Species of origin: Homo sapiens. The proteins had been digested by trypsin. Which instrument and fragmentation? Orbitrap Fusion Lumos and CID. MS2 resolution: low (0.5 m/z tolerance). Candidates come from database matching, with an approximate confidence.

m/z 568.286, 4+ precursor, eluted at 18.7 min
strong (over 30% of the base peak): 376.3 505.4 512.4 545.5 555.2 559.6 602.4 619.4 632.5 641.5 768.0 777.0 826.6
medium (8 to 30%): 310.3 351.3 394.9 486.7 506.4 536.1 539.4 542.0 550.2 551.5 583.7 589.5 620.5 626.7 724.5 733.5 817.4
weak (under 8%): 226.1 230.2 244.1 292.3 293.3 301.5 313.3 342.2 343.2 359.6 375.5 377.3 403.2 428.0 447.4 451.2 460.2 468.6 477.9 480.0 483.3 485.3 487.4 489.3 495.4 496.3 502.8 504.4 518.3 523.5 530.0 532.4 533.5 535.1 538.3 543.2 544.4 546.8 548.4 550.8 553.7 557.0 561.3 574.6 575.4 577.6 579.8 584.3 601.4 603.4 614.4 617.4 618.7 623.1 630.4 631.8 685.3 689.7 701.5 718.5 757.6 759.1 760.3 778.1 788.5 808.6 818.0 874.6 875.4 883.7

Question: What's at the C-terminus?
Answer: K, that is, lysine.

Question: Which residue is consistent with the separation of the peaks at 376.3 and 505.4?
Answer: Delta = 129.1; match: glutamate (E) (residue mass 129.0).

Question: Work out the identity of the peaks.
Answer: {"y1": 376.3, "y2": 505.4, "y3": 619.4, "y3++": 310.3, "b9++": 641.5, "b11++": 733.5, "b12++": 777.0, "b13++": 826.6, "b13+++": 551.5, "b14++": 883.7, "b14+++": 589.5, "y3-H2O": 601.4, "b11-H2O++": 724.5, "b12-H2O++": 768.0, "b13-H2O++": 817.4, "b15+++ or b9-H2O++": 632.5, "y1 isotope": 377.3, "y3 isotope": 620.5}

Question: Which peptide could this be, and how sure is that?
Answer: (tmt)-EHHNGNFTDPSSVNEK(tmt) 99%

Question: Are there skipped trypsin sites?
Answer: No, none.